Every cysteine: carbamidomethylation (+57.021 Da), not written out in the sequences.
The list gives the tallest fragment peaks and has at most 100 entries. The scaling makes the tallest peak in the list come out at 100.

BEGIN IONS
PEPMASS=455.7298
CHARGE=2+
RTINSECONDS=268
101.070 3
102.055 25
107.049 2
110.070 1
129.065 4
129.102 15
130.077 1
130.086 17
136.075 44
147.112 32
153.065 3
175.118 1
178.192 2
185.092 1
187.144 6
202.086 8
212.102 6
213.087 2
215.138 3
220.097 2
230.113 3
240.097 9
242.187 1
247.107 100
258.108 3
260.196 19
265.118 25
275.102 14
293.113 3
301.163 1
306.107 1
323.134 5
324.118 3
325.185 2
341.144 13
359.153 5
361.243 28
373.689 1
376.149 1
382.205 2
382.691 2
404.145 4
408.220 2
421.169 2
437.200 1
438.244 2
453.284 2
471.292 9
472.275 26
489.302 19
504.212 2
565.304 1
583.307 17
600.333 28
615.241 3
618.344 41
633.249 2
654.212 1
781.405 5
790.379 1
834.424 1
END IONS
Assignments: 136.075 [Imm-Y], 618.344 [y5], 147.112 [y1], 600.333 [y5-18], 361.243 [y3], 472.275 [y4-17], 102.055 [a1], 265.118 [a2], 489.302 [y4], 260.196 [y2], 130.086 [y1-17], 129.102 [y1-18], 275.102 [b2-18], 341.144 [int EQT-18], 471.292 [y4-18], 240.097 [int EQ-18], 187.144 [int TL-28], 212.102 [int QT-18], 359.153 [int EQT], 781.405 [y6], 404.145 [b3-18], 258.108 [int EQ], 101.070 [Imm-Q], 230.113 [int QT], 215.138 [int TL], 293.113 [b2], 633.249 [b5-18], 382.205 [y6-18^2], 421.169 [int YEQ], 382.691 [y6-17^2], 242.187 [y2-18], 301.163 [y5-17^2]
Proposed peptides:
#1 EYEQTLK (confidence 99%)
Modified residues: none | Chemical formula: C40H63N9O15 | Theoretical neutral mass: 909.4444 Da | Precursor mass error: +0.8 ppm | Cleavages seen: 6 of 6 | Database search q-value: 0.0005 | Observed mass: 909.445 Da

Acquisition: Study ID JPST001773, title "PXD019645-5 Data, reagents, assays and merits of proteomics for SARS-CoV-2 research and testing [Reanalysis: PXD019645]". Digested with trypsin. These spectra were measured on Orbitrap Fusion Lumos.